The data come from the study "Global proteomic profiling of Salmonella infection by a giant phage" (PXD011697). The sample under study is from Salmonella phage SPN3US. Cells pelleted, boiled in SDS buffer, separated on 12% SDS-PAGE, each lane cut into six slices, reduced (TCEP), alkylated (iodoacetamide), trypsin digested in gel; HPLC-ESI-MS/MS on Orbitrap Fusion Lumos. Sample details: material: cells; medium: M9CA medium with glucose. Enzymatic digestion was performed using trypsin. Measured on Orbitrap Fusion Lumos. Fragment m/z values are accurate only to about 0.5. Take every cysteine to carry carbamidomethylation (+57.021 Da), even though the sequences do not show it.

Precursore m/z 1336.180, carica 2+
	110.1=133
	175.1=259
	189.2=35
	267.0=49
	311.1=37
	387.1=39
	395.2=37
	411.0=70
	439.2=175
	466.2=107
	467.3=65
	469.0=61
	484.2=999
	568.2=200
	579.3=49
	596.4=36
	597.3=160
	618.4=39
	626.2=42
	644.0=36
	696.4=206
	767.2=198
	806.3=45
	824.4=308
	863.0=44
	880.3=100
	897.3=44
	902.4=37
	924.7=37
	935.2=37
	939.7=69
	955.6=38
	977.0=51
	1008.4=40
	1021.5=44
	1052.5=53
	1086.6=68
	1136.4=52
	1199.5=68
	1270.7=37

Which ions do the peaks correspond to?
175.1 [y1 +R]; 387.1 [y3 +PD]; 484.2 [y4 +P]; 597.3 [y5 +L]; 824.4 [y7 +QV]; 1086.6 [y9 +FD]; 1199.5 [y10 +L]; 1270.7 [y11 +A]; 1052.5 [y18++]; 189.2 [b2 +ST]; 439.2 [b4 +IH]; 568.2 [b5 +E]; 767.2 [b7 +QA]; 880.3 [b8 +L]; 1008.4 [b9 +Q]; 1136.4 [b10 +Q]; 466.2 [y4-H2O]; 579.3 [y5-H2O]; 806.3 [y7-H2O]; 696.4 [y6 or b6]; 110.1 [immonium H]

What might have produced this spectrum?
* STIHEQALQQQHALFDQVLPPDR: near certain, 99%

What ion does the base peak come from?
The ion at m/z 484.2 is y4, corresponding to the last 4 residues (PPDR), charge 1+.

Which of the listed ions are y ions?
y1, y3, y4, y5, y7, y9, y10, y11 and y18.